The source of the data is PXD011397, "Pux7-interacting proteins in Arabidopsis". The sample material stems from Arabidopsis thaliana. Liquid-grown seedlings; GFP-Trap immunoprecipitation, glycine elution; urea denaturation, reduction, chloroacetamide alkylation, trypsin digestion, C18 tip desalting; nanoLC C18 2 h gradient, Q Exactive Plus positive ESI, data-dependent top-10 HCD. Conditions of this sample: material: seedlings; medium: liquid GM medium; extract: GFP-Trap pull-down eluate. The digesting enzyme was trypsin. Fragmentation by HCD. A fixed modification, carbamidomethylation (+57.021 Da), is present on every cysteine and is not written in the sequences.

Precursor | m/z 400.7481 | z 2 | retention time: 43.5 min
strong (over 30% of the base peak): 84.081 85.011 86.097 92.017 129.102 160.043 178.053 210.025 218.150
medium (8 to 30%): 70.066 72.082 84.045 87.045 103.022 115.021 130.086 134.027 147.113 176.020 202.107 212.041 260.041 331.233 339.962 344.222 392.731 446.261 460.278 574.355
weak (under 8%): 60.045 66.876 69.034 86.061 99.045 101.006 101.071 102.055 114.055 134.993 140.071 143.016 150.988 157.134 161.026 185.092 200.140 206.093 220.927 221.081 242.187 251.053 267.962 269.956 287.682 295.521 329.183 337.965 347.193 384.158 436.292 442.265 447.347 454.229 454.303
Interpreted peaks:
y1 +K	147.113
y2 +A	218.150
y3 +E	347.193
y4 +V	446.261
y5 +K	574.355
y5^2+	287.682
y6^2+ +L	344.222
b1 +[Acetyl]-A	114.055
b4 +LKV	454.303
y1-18	129.102
y1-17	130.086
y2-18	200.140
y3-18	329.183
b4-18	436.292
a1	86.061
immonium V	72.082
immonium E-18	84.045
immonium K-17	84.081
immonium L/I	86.097
immonium E	102.055
Peptide: [Acetyl]-ALKVEAK (99%)
Mods: acetylation on the N-terminus; Monoisotopic mass: 799.4804 Da; Explained intensity: 43%; Order not fixed by the main ion series: none